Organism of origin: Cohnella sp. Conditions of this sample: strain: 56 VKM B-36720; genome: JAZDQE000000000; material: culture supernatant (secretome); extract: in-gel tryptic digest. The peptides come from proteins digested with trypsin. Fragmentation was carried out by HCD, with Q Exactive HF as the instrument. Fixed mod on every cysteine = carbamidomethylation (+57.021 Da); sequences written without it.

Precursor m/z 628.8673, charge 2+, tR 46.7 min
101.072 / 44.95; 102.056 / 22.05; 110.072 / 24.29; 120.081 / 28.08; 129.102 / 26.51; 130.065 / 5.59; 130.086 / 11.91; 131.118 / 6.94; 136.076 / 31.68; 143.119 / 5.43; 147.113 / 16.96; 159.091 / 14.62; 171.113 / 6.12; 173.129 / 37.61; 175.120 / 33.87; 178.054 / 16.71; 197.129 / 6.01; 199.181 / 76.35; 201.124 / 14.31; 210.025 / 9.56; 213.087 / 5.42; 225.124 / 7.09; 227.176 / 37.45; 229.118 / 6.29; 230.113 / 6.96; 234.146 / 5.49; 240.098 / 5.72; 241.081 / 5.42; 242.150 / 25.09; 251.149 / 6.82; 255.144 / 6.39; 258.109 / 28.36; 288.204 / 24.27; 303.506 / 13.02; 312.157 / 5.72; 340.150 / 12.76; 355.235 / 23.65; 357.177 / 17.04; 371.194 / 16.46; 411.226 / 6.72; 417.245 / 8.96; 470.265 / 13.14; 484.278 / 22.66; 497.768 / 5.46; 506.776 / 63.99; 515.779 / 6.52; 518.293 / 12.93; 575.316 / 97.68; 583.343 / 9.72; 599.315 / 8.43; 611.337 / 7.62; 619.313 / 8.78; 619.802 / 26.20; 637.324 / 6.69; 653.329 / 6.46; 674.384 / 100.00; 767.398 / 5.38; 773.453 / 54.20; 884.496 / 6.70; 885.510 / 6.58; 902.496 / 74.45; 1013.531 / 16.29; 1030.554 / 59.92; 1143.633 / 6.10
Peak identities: 175.12: y1 | 288.20: y2 | 417.25: y3 | 518.29: y4 | 575.32: y5 | 674.38: y6 | 773.45: y7 | 902.50: y8 | 1030.55: y9 | 515.78: y9++ | 1143.63: y10 | 227.18: b2 | 355.24: b3 | 484.28: b4 | 583.34: b5 | 884.50: y8-H2O | 1013.53: y9-NH3 | 506.78: y9-H2O++ | 199.18: a2 | 201.12: internal-EV-CO | 229.12: internal-EV | 230.11: internal-QE-CO | 240.10: internal-QE-H2O | 242.15: internal-LQ | 258.11: internal-QE | 357.18: internal-QEV | 371.19: internal-LQE | 470.27: internal-LQEV | 101.07: imm Q | 102.06: imm E
Top candidate: ILQEVVGTEIR
Reliability: 0.99
Mods: none
Precursor mass error: +5.1 ppm
Share of listed intensity explained: 70%
Cleavages seen: 10 of 10
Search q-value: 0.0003
Measured neutral mass: 1255.720 Da
Stretches of unproven order: none